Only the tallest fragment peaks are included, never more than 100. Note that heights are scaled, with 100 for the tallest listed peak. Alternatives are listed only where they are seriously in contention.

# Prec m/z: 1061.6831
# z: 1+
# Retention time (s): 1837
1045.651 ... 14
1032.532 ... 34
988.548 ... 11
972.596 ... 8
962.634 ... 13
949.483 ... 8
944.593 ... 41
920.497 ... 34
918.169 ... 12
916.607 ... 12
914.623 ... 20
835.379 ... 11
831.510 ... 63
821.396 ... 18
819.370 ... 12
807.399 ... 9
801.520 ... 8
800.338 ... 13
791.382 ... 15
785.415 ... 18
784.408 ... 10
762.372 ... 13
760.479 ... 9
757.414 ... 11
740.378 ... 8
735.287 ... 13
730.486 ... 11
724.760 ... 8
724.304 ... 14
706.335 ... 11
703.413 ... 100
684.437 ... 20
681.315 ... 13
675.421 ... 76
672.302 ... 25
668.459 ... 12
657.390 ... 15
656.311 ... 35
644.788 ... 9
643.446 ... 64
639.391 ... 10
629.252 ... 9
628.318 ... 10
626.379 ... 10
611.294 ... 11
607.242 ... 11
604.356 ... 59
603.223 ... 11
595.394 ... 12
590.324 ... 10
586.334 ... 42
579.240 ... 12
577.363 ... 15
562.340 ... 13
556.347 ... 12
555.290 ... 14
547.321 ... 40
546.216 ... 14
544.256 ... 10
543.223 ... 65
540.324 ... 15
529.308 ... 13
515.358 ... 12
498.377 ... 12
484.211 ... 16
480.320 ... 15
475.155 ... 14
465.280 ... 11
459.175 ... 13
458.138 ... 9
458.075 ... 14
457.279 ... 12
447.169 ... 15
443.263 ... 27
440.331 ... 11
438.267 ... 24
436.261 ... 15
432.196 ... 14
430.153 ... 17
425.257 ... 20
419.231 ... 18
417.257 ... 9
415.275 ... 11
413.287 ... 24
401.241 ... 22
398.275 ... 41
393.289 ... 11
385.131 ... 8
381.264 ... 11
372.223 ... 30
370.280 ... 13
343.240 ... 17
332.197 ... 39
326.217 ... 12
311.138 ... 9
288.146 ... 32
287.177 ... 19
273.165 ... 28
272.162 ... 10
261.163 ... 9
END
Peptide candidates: {"FIASKGVKLV": 0.99}
Mods: none; Formula: C51H88N12O12; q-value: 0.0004; Measured neutral mass: 1060.676 Da
Interpreted peaks: 515.358: y5 | 643.446: y6 +K | 730.486: y7 +S | 801.520: y8 +A | 914.623: y9 +I | 261.163: b2 +FI | 332.197: b3 +A | 419.231: b4 +S | 547.321: b5 +K | 604.356: b6 +G | 703.413: b7 +V | 831.510: b8 +K | 944.593: b9 +L | 440.331: y4-H2O | 529.308: b5-H2O | 586.334: b6-H2O | 675.421: a7 | 916.607: a9 | 272.162: int IAS | 287.177: int ASK | 372.223: int SKGV | 398.275: int GVKL | 413.287: int KGVK

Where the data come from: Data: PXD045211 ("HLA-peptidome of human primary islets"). Species of origin: Homo sapiens. Islets lysed by bead beating in IGEPAL buffer; HLA-I complexes immunoprecipitated with W6/32 beads, peptides acid-eluted, 5 kDa filtered, C18 cleaned; nanoElute Aurora C18 60 min gradient on timsTOF SCP, DDA-PASEF. The sample: material: pancreatic islets; clinical group: non-diabetic donor; treatment: none (untreated); extract: HLA class I-bound peptides (W6/32 immunoprecipitation). No protease digestion was performed before the peptides were measured. Measured on timsTOF SCP.